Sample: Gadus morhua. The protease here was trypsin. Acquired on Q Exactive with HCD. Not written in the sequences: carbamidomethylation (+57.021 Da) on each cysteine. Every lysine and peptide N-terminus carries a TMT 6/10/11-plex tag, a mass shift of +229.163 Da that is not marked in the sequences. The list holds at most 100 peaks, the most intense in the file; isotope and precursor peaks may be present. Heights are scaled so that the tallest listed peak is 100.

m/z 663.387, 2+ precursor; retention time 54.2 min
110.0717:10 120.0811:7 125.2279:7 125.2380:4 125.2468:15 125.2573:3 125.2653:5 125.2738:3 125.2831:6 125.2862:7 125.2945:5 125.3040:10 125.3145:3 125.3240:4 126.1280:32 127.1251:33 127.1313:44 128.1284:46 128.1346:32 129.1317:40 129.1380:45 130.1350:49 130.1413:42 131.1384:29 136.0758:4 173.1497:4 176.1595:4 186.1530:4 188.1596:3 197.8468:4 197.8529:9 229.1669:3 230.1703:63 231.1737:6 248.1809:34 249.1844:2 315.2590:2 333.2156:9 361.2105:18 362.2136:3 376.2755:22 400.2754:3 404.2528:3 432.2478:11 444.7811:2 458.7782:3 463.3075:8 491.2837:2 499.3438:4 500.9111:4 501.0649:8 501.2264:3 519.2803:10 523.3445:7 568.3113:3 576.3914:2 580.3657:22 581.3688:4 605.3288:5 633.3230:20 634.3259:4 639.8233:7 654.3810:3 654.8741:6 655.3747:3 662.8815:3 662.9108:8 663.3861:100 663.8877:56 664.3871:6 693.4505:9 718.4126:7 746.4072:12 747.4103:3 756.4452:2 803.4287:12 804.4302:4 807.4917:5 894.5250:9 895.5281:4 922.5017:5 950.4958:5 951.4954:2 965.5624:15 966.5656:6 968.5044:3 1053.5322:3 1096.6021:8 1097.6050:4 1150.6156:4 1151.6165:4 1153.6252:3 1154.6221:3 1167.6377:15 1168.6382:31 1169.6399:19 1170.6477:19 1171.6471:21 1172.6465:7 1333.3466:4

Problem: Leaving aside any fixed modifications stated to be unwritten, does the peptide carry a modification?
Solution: No modifications to list.

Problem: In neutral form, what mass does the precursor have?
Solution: 1324.759 Da, obtained as 2 × (m/z − 1.00728).

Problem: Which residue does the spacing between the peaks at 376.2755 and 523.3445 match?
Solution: The distance between the peaks is 147.0690, which fits the residue mass of phenylalanine (F), 147.0684.

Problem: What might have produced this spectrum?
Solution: MASNLGFK
Match confidence: 99%
Next best: nothing close

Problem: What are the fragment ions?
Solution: 663.3861: precursor 2+, 230.1703: whole tag, 663.8877: precursor 2+ M+1, 130.1350: reporter ion, 128.1284: reporter ion, 129.1380: reporter ion, 127.1313: reporter ion, 130.1413: reporter ion, 129.1317: reporter ion, 127.1251: reporter ion, 126.1280: reporter ion, 128.1346: reporter ion, 131.1384: reporter ion, 580.3657: y3, 376.2755: y1, 633.3230: b4, 361.2105: b1, 965.5624: y7, 746.4072: b5, 803.4287: b6, 432.2478: b2, 519.2803: b3, 894.5250: y6, 333.2156: a1, 693.4505: y4, 523.3445: y2, 120.0811: imm F, 718.4126: a5, 664.3871: precursor 2+ M+2, 654.8741: precursor-NH3 2+, 231.1737: whole tag M+1, 966.5656: y7 M+1, 807.4917: y5, 950.4958: b7, 922.5017: a7, 605.3288: a4, 581.3688: y3 M+1, 895.5281: y6 M+1, 804.4302: b6 M+1, 634.3259: b4 M+1, 654.3810: precursor-H2O 2+, 747.4103: b5 M+1, 404.2528: y5 2+, 655.3747: precursor-NH3 2+ M+1, 362.2136: b1 M+1, 951.4954: b7 M+1, 491.2837: a3

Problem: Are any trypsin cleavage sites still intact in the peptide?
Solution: No site was missed.

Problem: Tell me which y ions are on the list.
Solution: y1, y2, y3, y4, y5, y6 and y7.

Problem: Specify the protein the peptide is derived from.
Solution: Succinate--CoA ligase [GDP-forming] subunit beta, mitochondrial (SUCLG2, A0A8C5FT62), residues 241 to 248.

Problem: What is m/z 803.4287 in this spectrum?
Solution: The ion at m/z 803.4287 is b6, corresponding to the first 6 residues (MASNLG), charge 1+.